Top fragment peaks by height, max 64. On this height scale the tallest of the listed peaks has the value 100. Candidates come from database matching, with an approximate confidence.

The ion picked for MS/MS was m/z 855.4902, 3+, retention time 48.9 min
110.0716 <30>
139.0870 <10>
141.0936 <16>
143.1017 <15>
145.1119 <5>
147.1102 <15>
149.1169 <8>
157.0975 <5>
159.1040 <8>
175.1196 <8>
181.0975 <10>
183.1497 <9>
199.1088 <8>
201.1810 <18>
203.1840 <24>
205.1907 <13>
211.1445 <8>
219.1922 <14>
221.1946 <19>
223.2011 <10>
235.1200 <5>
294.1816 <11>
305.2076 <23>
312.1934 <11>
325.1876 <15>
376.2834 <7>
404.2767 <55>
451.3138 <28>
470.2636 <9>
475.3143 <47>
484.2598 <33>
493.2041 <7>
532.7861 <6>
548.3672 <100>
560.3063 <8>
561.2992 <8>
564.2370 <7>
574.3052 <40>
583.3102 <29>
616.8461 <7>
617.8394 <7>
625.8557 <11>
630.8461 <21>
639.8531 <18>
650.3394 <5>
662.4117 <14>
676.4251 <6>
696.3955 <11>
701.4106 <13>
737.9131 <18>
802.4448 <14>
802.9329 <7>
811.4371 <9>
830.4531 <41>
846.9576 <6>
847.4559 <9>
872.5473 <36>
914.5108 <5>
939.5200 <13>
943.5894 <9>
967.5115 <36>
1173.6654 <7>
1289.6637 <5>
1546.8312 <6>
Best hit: [+304.2054]-VAPEEHPTLLTEAPLNPK[+304.2054]
Est. probability: 99%
Alternative assignments: n/a
Chemical formula: C102[13C]14H190N28[15N]2O34
Calculated monoisotopic mass: 2563.4471 Da
Intensity explained: 70%
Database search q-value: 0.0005
Neutral mass: 2563.449 Da
What each peak is:
110.0716	H immonium
181.0975	internal-PT-H2O
183.1497	internal-PL-CO
199.1088	internal-PT
211.1445	internal-PL
235.1200	internal-HP
294.1816	internal-PTL-H2O
312.1934	internal-PTL
325.1876	internal-PLN
376.2834	a1
404.2767	b1
451.3138	y1
475.3143	b2
484.2598	b6 2+
493.2041	internal-PEEH
532.7861	b7 2+
548.3672	y2
574.3052	b8-H2O 2+
583.3102	b8 2+
630.8461	b9-H2O 2+
639.8531	b9 2+
662.4117	y3
696.3955	b10 2+
701.4106	b4
737.9131	b11-H2O 2+
811.4371	b12 2+
830.4531	b5
846.9576	b13 2+
847.4559	b13 2+ 13C
872.5473	y5
939.5200	a6
943.5894	y6
967.5115	b6
1173.6654	y8

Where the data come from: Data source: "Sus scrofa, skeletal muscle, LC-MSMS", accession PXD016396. Sample organism: Sus scrofa domesticus. Sample details: run type: fraction series; strain: Duroc x Landrace x Large White crossbred; material: longissimus dorsi skeletal muscle; multiplexed diets: control (1.31% lysine), lysine deficiency (0.83% lysine), lysine rescue, pooled reference; fraction: 10. The protease here was trypsin. Peptides were fragmented with HCD and the spectra were recorded on Orbitrap Fusion.